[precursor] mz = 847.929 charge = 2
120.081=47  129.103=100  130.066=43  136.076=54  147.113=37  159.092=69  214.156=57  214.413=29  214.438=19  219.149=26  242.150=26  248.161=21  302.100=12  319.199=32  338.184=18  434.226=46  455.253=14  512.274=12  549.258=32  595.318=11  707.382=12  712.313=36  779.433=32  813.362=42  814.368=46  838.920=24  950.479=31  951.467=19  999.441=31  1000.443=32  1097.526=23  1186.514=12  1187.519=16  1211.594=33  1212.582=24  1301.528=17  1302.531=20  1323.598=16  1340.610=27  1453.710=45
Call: QILENFNEQQIYR, probability 99%
Modifications: none; Theoretical neutral mass: 1693.8424 Da; Backbone bonds with an ion: 7 of 12; Neutral mass: 1693.843 Da; Stretches of unproven order: Q1-I2, N7-E8, Q9-I11, Y12-R13
Marked peaks: 120.081: F immonium; 136.076: Y immonium; 214.156: a2; 242.150: b2; 338.184: y2; 707.382: y5; 838.920: p-H2O^2; 950.479: y7; 1097.526: y8; 1211.594: y9; 1323.598: y10-NH3; 1340.610: y10; 1453.710: y11

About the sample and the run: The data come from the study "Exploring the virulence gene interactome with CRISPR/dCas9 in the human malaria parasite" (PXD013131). Species: Plasmodium falciparum 3D7. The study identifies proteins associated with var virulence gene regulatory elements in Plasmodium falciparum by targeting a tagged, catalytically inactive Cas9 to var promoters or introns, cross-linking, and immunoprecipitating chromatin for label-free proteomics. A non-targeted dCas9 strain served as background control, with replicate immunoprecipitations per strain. Experimental condition: strain: 3D7. Protein cleavage by trypsin. Which instrument and fragmentation? Q Exactive HF-X and HCD.